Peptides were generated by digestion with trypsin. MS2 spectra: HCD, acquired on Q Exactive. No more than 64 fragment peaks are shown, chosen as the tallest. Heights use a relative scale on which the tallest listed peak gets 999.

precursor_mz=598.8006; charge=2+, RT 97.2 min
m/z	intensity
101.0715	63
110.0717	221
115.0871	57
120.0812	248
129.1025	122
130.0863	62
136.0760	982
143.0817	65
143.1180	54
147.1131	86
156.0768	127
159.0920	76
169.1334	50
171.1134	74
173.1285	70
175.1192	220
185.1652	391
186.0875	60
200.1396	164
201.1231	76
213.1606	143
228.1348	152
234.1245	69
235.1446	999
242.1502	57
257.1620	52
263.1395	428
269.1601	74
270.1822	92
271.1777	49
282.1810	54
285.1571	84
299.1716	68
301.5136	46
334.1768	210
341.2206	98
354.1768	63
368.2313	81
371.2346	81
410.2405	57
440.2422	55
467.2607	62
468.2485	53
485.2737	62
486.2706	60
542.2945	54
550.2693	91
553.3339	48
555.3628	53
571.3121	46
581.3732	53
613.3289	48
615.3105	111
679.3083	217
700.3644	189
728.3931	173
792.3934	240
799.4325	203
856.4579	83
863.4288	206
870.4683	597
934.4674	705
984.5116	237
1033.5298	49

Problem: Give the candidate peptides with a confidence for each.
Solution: YVAALEDM(ox)LR
Confidence: 0.99
Next best: nothing close

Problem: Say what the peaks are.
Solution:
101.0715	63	?
110.0717	221	?
115.0871	57	internal AA-CO
120.0812	248	?
129.1025	122	?
130.0863	62	?
136.0760	982	imm. Y
143.0817	65	internal AA
143.1180	54	internal VA-CO
147.1131	86	?
156.0768	127	?
159.0920	76	?
169.1334	50	?
171.1134	74	internal VA
173.1285	70	?
175.1192	220	y1
185.1652	391	?
186.0875	60	?
200.1396	164	?
201.1231	76	?
213.1606	143	?
228.1348	152	?
234.1245	69	?
235.1446	999	a2
242.1502	57	internal VAA
257.1620	52	?
263.1395	428	b2
269.1601	74	?
270.1822	92	?
271.1777	49	y2-NH3
282.1810	54	?
285.1571	84	?
299.1716	68	?
301.5136	46	?
334.1768	210	b3
341.2206	98	?
354.1768	63	?
368.2313	81	?
371.2346	81	?
410.2405	57	?
440.2422	55	?
467.2607	62	?
468.2485	53	?
485.2737	62	?
486.2706	60	y4-CH4SO
542.2945	54	?
550.2693	91	y4
553.3339	48	?
555.3628	53	?
571.3121	46	?
581.3732	53	?
613.3289	48	?
615.3105	111	y5-CH4SO
679.3083	217	y5
700.3644	189	?
728.3931	173	y6-CH4SO
792.3934	240	y6
799.4325	203	y7-CH4SO
856.4579	83	?
863.4288	206	y7
870.4683	597	y8-CH4SO
934.4674	705	y8
984.5116	237	?
1033.5298	49	y9

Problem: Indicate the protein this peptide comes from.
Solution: Vesicle transport protein USE1 (USE1, A0A8V1ADL5, Gallus gallus), residues 35 to 44; the same sequence is also encoded elsewhere (other genes: 1).